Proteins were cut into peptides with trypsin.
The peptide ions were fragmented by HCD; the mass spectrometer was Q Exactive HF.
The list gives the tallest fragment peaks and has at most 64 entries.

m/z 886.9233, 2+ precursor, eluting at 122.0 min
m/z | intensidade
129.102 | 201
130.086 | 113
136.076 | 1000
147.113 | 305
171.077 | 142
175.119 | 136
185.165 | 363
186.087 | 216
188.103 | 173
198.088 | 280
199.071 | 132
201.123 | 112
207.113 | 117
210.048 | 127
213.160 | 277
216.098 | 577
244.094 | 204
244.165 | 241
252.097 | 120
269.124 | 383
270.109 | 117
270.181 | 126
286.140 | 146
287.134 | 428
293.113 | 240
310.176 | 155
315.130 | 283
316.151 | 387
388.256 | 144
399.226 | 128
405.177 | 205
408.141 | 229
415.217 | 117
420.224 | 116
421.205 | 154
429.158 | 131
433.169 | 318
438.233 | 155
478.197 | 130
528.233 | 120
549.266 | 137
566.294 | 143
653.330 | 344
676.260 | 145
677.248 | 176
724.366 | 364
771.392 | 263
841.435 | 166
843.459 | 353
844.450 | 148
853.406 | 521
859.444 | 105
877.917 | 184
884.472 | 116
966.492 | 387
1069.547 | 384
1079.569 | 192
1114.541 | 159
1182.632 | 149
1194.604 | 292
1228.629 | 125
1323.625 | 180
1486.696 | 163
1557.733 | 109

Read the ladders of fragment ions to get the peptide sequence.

The neutral mass of the precursor (m/z 886.9233, 2+) is 1771.832 Da.

The y series goes from the C-terminus, and its starting value is water plus a proton (19.018):
y1 147.113: +128.095 = K
y2 310.176: +163.063 = Y
y3 438.233: +128.057 = Q
y4 566.294: +128.061 = Q
y5 653.330: +87.036 = S
y6 724.366: +71.036 = A
y7 853.406: +129.040 = E
y8 966.492: +113.086 = L/I
y9 1079.569: +113.077 = L/I
y10 1194.604: +115.035 = D
y12 1486.696: +292.092 = a gap (could be E + Y, in either order)
y13 1557.733: +71.037 = A
What is left from the last y ion to MH+: 215.11 = a gap (could be N + T, or Q + S, in either order)

Start at 1.007 (a proton) and follow the b series from the N-terminus:
b2 216.098: +215.091 = a gap (could be N + T, or Q + S, in either order)
b3 287.134: +71.036 = A

Result: [215.091]A[292.092]DLLEASQQYK, incomplete where a mass is shown. Leu and Ile weigh the same, so both are written L.

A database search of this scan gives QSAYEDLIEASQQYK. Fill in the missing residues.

215.091 = QS (calculated 215.091)
292.092 = YE (calculated 292.106)
Peptide mass: 1771.826 Da (calculated).

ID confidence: 0.99
Fragment annotation: y1-H2O = 129.102; y1-NH3 = 130.086; immonium Y = 136.076; y1 = 147.113; a2 = 188.103; b2-H2O = 198.088; b2-NH3 = 199.071; b2 = 216.098; b3-H2O = 269.124; b3-NH3 = 270.109; b3 = 287.134; internal YE = 293.113; y2 = 310.176; internal YED = 408.141; y3-H2O = 420.224; y3-NH3 = 421.205; b4-NH3 = 433.169; y3 = 438.233; y4-NH3 = 549.266; y4 = 566.294; y5 = 653.330; b6-H2O = 676.260; b6-NH3 = 677.248; y6 = 724.366; y7 = 853.406; precursor-H2O++ = 877.917; y8 = 966.492; y9 = 1079.569; y10 = 1194.604; y11 = 1323.625; y12 = 1486.696; y13 = 1557.733